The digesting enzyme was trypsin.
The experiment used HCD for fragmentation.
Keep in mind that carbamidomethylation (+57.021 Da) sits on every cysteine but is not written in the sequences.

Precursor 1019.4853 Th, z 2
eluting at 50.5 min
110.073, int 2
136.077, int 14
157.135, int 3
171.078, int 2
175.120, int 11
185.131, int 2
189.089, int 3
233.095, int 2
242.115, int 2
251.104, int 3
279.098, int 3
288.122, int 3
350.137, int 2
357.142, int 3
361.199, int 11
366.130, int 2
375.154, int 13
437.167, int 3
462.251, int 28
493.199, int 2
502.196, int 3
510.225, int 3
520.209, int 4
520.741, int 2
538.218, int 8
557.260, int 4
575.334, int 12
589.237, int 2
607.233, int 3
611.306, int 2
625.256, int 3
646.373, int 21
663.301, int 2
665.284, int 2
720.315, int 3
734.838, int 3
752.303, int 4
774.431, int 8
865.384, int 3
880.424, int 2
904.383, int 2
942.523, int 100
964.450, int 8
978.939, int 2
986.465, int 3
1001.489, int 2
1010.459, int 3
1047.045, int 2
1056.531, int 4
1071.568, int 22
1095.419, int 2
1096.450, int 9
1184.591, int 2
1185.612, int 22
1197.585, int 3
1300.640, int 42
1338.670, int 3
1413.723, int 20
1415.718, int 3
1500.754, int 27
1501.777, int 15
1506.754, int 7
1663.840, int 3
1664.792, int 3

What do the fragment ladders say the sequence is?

The precursor m/z of 1019.4853 at charge 2+ translates to a neutral mass of 2036.956 Da.

y series, reading in from the C-terminus, initial value water plus a proton (19.018):
y1 175.120: +156.102 = R
y2 361.199: +186.079 = W
y3 462.251: +101.052 = T
y4 575.334: +113.083 = L/I
y5 646.373: +71.039 = A
y6 774.431: +128.058 = Q
y8 942.523: +168.092 = a gap that could be A + P
y9 1071.568: +129.045 = E
y10 1185.612: +114.044 = N
y11 1300.640: +115.028 = D
y12 1413.723: +113.083 = L/I
y13 1500.754: +87.031 = S
Remainder from the last y ion to MH+: 537.21 = an unassigned stretch

Beginning at a proton (1.007), read the b ions from the N-terminus:
b2 189.089: +188.082 = a gap that could be G + M, or S + T
b 375.154: +186.065 = a gap that could be W, or A + D, or E + G
b 538.218: +163.064 = Y
b 625.256: +87.038 = S
b 1096.450: +471.194 = an unassigned stretch

Together the steps give <gap 188.082><gap 186.065>YSLDNE<gap 168.092>QALTWR, with each open stretch written as its mass. Mass does not tell L from I, so L stands for either.

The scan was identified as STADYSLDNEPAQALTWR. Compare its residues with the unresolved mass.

- ST: calculated 188.080, observed 188.082
- AD: calculated 186.064, observed 186.065
- PA: calculated 168.090, observed 168.092
The whole peptide comes to 2036.944 Da, against 2036.956 measured.

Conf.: 99%
Annotated peaks:
* 136.077 = imm. Y
* 157.135 = int AL-28
* 171.078 = b2-18
* 175.120 = y1
* 185.131 = int AL
* 189.089 = b2
* 233.095 = int YS-18
* 242.115 = b3-18
* 251.104 = int YS
* 279.098 = int DY
* 288.122 = int TAD
* 350.137 = int ADY
* 357.142 = b4-18
* 361.199 = y2
* 366.130 = int DYS
* 375.154 = b4
* 437.167 = int ADYS
* 462.251 = y3
* 510.225 = a5
* 520.209 = b5-18
* 538.218 = b5
* 575.334 = y4
* 625.256 = b6
* 646.373 = y5
* 774.431 = y6
* 942.523 = y8
* 1071.568 = y9
* 1096.450 = b10
* 1185.612 = y10
* 1300.640 = y11
* 1413.723 = y12
* 1500.754 = y13